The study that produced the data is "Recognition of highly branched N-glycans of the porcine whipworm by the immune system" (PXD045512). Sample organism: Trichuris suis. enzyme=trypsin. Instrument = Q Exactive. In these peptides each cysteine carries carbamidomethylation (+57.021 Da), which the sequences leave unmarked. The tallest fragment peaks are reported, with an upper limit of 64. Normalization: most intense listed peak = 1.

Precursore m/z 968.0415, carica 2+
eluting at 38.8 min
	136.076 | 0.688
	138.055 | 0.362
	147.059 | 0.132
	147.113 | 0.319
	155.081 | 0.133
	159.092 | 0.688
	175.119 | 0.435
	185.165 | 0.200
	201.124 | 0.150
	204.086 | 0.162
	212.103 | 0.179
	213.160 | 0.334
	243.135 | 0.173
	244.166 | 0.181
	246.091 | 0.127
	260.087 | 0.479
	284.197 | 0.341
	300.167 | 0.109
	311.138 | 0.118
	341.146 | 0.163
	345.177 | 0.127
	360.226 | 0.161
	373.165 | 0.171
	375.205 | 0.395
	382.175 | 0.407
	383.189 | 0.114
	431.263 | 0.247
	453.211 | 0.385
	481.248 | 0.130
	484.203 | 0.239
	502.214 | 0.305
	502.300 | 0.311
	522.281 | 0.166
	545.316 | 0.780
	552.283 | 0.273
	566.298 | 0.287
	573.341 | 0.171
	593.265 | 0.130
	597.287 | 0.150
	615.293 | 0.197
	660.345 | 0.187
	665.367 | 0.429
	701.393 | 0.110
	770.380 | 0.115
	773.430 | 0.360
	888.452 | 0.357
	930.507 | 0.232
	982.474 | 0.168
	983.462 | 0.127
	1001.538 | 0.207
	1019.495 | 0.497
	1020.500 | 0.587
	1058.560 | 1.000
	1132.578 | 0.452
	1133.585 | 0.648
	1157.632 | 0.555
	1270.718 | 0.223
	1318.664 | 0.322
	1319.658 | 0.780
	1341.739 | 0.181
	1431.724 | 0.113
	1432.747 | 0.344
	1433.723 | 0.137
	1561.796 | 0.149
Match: VIAYFAIVGATQQAAAAAAK 99%
PTMs: none
Molecular formula: C89H143N23O25
Precursor error: +3.0 ppm
Intensity explained: 35%
Source protein: Myosin-3 (M513_03222, A0A085MX24)
Location: 190-209
Species: Trichuris suis
Order taken from the database: V1-I2, Y4-F5, T11-Q12
Assigned peaks:
imm(Y) 136.076
y1 147.113
a2 185.165
y2-NH3 201.124
b2 213.160
b3 284.197
y4 360.226
internal AYF 382.175
y5 431.263
internal AYFA 453.211
y6 502.300
y7 573.341
b6 665.367
y8 701.393
y10 930.507
y11 1001.538
y12 1058.560
y13 1157.632
y14 1270.718
y15 1341.739
Probably mixed in: SGDLELWLMDIDGANKR [z=2] - y1 175.119, b3 260.087, b5 502.214, y5 545.316, y6 660.345, y7 773.430, y8 888.452, y9 1019.495, y10 1132.578, y11 1318.664